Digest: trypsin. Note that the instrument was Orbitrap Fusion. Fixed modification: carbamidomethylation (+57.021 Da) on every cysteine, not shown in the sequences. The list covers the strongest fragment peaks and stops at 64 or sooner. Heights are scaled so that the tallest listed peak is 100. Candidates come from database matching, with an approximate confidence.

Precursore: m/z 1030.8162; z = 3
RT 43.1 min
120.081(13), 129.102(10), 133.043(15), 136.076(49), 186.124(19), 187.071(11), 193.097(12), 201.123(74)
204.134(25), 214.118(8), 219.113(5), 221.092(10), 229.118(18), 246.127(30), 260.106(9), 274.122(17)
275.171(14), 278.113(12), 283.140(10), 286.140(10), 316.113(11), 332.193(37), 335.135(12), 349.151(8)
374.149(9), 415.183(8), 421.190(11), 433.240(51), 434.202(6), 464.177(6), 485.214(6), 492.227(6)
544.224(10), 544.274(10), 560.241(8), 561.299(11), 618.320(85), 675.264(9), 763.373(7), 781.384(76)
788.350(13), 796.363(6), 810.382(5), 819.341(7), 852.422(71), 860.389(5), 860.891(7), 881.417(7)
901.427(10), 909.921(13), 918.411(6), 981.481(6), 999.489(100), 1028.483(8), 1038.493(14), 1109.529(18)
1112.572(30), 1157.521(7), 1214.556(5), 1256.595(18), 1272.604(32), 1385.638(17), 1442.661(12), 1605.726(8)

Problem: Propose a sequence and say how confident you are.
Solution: DIGEEMLLHAFEGYNVCIFAYGQTGAGK
Chance of being right: 0.99

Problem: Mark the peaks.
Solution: 120.081 imm. F, 129.102 y1-H2O+, 133.043 imm. C(cam), 136.076 imm. Y, 186.124 y2-H2O+, 187.071 internal-GE, 193.097 internal-GY-CO, 201.123 a2+, 204.134 y2+, 214.118 internal-NV, 219.113 internal-AF, 221.092 internal-GY, 229.118 b2+, 246.127 internal-CI-CO, 260.106 internal-VC, 274.122 internal-CI, 275.171 y3+, 278.113 internal-YN, 286.140 b3+, 316.113 internal-GEE, 332.193 y4+, 335.135 internal-GYN, 349.151 internal-YGQ, 374.149 internal-NVC, 415.183 b4+, 421.190 internal-CIF, 433.240 y5+, 434.202 internal-GYNV, 464.177 internal-EGYN, 485.214 internal-HAFE, 492.227 internal-CIFA, 544.224 b5+, 544.274 y6-NH3+, 561.299 y6+, 618.320 y7+, 675.264 b6+, 763.373 y8-H2O+, 781.384 y8+, 788.350 b7+, 852.422 y9+, 860.389 b15++, 860.891 b15++ isotope, 901.427 b8+, 909.921 b16++, 981.481 y10-H2O+, 999.489 y10+, 1038.493 b9+, 1109.529 b10+, 1112.572 y11+, 1256.595 b11+, 1272.604 y12+, 1385.638 b12+, 1442.661 b13+, 1605.726 b14+

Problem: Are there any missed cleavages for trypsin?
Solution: No, none.

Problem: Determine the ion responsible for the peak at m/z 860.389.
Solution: The peak at m/z 860.389 is b15++: the first 15 residues (DIGEEMLLHAFEGYN), charge 2+.